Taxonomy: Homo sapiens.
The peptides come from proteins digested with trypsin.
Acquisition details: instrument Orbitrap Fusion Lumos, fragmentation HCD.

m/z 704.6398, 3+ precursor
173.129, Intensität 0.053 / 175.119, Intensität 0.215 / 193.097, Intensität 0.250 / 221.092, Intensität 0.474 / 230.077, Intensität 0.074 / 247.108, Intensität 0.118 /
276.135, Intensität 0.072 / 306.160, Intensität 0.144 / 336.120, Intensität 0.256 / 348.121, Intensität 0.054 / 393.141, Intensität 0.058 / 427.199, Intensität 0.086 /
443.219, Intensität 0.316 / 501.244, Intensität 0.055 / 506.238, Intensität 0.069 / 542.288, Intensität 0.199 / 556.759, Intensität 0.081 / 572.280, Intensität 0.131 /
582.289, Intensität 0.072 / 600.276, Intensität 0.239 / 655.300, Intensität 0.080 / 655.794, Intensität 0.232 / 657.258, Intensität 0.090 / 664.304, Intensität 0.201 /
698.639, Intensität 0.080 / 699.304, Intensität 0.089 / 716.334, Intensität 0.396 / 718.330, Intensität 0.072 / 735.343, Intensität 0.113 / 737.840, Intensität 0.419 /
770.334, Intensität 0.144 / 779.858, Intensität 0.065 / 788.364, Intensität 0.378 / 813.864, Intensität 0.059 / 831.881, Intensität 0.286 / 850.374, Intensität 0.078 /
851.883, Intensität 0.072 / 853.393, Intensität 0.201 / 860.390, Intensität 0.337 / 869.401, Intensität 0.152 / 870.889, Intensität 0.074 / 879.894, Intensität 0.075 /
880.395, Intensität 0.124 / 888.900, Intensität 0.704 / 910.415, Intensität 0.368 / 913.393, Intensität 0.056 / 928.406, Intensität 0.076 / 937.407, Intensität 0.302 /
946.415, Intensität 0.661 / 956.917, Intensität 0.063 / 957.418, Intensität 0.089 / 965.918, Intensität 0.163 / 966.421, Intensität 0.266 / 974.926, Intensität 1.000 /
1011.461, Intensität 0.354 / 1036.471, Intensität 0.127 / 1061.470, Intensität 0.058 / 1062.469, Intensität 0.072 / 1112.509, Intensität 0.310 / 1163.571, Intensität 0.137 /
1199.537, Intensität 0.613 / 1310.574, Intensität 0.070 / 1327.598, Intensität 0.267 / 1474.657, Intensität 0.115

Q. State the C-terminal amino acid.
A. Arginine, written R.

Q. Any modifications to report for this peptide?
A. Yes. On the peptide: propionamide on C15.

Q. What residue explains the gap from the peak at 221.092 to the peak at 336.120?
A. Peak-to-peak difference 115.028; matches aspartate (D), residue mass 115.027.

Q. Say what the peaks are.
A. 175.119 [y1+] | 193.097 [a2+] | 221.092 [b2+] | 230.077 [GDG internal] | 276.135 [FQ internal] | 306.160 [y2+] | 336.120 [b3+] | 393.141 [b4+] | 427.199 [y6++] | 443.219 [y3+] | 506.238 [y8++] | 542.288 [y4+] | 556.759 [y9++] | 600.276 [y10++] | 655.300 [y11-H2O++] | 655.794 [y11-NH3++] | 664.304 [y11++] | 698.639 [prec-H2O+++] | 699.304 [y5-NH3+] | 716.334 [y5+] | 737.840 [y12++] | 788.364 [y13++] | 831.881 [y14++] | 851.883 [y15-NH3++] | 853.393 [y6+] | 860.390 [y15++] | 879.894 [y16-H2O++] | 880.395 [y16-NH3++] | 888.900 [y16++] | 910.415 [y7+] | 937.407 [y17-H2O++] | 946.415 [y17++] | 965.918 [y18-H2O++] | 966.421 [y18-H2O++ 13C] | 974.926 [y18++] | 1011.461 [y8+] | 1112.509 [y9+] | 1199.537 [y10+] | 1310.574 [y11-NH3+] | 1327.598 [y11+] | 1474.657 [y12+]

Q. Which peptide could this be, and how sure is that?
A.
  YGDGGSTFQSTTGHC[+71.0371]VHMR | 0.90